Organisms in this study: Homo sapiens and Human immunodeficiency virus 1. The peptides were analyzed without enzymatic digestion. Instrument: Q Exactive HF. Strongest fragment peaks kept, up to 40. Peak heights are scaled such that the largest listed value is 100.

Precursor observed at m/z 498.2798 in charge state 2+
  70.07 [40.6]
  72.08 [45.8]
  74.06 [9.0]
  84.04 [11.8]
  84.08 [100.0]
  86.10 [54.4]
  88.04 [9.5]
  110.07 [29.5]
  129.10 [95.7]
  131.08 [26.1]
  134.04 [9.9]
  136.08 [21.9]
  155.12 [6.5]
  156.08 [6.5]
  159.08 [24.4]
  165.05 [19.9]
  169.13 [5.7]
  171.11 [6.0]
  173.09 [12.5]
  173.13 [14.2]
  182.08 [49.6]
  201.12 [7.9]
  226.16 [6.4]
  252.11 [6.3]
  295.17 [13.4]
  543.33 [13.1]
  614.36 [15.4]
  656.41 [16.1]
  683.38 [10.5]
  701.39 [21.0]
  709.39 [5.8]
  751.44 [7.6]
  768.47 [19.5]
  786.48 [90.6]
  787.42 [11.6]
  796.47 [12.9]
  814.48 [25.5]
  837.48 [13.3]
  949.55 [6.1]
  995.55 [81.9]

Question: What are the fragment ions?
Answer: y1 +Y 182.08, y2 +I 295.17, y6 709.39, y7 +K 837.48, b2 +SA 159.08, b5 +KKQ 543.33, b6 +A 614.36, b7 +S 701.39, b8 +I 814.48, b7-H2O 683.38, b8-H2O 796.47, a2 131.08, a8 786.48, precursor 995.55, immonium Q-NH3 84.04, immonium K-NH3 84.08, immonium L/I 86.10, immonium Y 136.08

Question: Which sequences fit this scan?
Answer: SAKKQASIY (confidence 0.99)

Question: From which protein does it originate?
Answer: Fanconi anemia group J protein (BRIP1, Q9BX63, Homo sapiens), residues 139 to 147.

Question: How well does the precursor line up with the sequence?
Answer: theoretical_mz=498.2796; error=+0.3 ppm.

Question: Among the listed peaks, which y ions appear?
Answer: y1, y2, y6 and y7.